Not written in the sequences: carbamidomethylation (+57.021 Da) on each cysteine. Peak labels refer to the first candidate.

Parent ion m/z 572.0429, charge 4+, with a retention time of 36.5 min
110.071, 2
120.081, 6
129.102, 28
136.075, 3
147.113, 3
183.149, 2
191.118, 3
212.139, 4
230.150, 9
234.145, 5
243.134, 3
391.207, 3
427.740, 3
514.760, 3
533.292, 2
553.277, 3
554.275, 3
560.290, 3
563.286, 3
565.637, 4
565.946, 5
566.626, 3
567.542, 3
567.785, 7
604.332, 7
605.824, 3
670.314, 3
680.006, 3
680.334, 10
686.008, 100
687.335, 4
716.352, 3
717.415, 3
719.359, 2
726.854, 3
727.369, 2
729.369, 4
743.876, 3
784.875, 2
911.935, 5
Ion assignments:
147.11  y1 +K
234.15  y2 +S
604.33  y5 +LQE
717.42  y6 +I
427.74  y7 2+ +H
605.82  y10 2+ +ELN
686.01  y17 3+
514.76  y17 4+
230.15  b2 +TK
716.35  b12 2+
784.88  b13 2+ +H
129.10  y1-H2O
212.14  b2-H2O
567.54  precursor-H2O 4+
567.79  precursor-NH3 4+
243.13  EL internal
110.07  immonium H
120.08  immonium F
Potential peptides:
  TKPQSRDFDELNHILQESK 90%
PTMs: none
Chemical formula: C98H157N29O34
Error: -1.0 ppm
Matched intensity: 72%
Backbone bonds with an ion: 7 of 18

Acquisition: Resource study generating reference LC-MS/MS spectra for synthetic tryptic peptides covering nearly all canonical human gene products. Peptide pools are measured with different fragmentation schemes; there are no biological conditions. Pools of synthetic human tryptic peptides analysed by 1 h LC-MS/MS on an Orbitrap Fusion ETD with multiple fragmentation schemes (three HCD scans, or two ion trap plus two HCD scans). The sample: run type: standard. Tandem mass spectra were obtained by HCD. Source: synthetic peptides.